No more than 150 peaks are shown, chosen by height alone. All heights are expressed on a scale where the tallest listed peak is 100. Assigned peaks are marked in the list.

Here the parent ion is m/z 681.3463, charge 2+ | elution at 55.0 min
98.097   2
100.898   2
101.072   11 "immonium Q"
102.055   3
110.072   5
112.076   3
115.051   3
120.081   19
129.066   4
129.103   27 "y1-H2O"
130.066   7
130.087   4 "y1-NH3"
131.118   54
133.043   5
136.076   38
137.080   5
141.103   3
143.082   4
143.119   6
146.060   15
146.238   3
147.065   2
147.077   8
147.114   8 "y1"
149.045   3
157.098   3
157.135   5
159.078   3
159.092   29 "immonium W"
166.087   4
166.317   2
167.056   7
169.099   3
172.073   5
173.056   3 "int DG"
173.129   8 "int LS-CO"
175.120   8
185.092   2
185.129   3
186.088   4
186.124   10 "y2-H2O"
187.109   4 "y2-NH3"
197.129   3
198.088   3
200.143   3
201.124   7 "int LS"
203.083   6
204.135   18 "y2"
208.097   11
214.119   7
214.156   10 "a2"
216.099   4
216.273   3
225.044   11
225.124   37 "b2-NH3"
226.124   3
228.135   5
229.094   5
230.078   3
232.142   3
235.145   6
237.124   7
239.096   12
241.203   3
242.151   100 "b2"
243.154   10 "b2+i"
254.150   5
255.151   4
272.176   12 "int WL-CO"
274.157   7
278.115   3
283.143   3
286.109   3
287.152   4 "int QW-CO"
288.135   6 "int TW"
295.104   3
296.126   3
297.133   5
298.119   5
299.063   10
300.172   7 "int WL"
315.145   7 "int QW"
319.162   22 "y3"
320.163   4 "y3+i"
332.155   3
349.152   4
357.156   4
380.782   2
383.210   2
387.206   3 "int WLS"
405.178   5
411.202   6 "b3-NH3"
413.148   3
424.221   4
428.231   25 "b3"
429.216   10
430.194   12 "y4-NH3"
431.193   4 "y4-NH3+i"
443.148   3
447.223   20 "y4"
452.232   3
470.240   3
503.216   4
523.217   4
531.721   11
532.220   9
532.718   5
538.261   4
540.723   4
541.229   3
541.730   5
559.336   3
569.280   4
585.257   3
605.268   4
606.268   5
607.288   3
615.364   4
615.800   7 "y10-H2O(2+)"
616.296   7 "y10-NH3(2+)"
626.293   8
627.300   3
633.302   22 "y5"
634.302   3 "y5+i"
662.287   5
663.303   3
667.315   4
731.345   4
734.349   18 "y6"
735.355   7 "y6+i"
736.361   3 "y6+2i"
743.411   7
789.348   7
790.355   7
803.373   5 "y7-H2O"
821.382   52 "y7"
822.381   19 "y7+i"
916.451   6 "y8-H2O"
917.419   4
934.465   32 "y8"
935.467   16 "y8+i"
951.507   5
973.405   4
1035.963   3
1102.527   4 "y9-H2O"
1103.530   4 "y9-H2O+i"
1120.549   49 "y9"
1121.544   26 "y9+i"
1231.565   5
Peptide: IQWLSTWQDGK - near certain
Elemental formula: C63H92N16O18; Error: +0.4 ppm; Matched intensity: 54%; Backbone bonds with an ion: 9 of 10; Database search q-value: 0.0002

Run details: The study sought Arabidopsis apoplastic proteases that cleave bacterial flagellin at the C-terminus of the flg22 epitope. Proteins secreted into submerged culture medium were separated by native two-dimensional electrophoresis, active gel pieces were found with a fluorescence-quenching substrate and identified by in-gel digestion proteomics. Flagellin digests made with medium from wild-type and subtilase mutant plants were compared, and the leaf apoplast proteome was compared with the submerged culture medium proteome. Experimental condition: organism: Arabidopsis thaliana; strain: Columbia; material: submerged culture medium; genotype: wild type; medium: B5 liquid medium with 1% sucrose; extract: Lys-C/trypsin digest. For digestion, trypsin was used. Peptides were fragmented with HCD and the spectra were recorded on Q Exactive.